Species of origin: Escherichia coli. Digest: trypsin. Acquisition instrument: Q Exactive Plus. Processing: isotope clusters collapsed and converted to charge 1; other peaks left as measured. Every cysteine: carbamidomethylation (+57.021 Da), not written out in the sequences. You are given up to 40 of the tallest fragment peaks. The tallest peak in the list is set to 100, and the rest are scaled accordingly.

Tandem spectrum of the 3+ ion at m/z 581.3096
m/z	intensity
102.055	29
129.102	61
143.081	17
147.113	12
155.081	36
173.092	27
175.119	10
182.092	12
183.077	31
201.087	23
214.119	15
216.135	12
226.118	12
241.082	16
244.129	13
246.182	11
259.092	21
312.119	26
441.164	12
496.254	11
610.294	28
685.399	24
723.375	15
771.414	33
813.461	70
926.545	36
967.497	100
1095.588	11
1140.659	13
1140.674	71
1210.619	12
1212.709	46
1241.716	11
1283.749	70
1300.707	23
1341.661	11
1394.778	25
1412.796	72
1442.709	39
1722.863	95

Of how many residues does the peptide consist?
17 residues long.

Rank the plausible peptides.
EAEEAASKIGAGPWVVK (99%)

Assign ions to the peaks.
| m/z | ion |
|---|---|
| 1412.796 | y14 |
| 1283.749 | y13 |
| 813.461 | y8 |
| 129.102 | y1-H2O |
| 1212.709 | y12 |
| 926.545 | y9 |
| 155.081 | internal-GP |
| 771.414 | y15 2+ |
| 183.077 | b2-H2O |
| 102.055 | a1 |
| 173.092 | a2 |
| 312.119 | b3-H2O |
| 1394.778 | y14-H2O |
| 685.399 | y6 |
| 201.087 | b2 |
| 259.092 | internal-EE |
| 143.081 | internal-AA |
| 241.082 | internal-EE-H2O |
| 147.113 | y1 |
| 216.135 | internal-SK |
| 226.118 | internal-AGP |
| 441.164 | b4-H2O |
| 246.182 | y2 |

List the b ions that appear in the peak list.
b2.

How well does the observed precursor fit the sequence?
The computed m/z is 581.3088; the error is therefore +1.3 ppm.

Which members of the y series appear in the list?
y1, y2, y6, y8, y9, y12, y13, y14 and y15.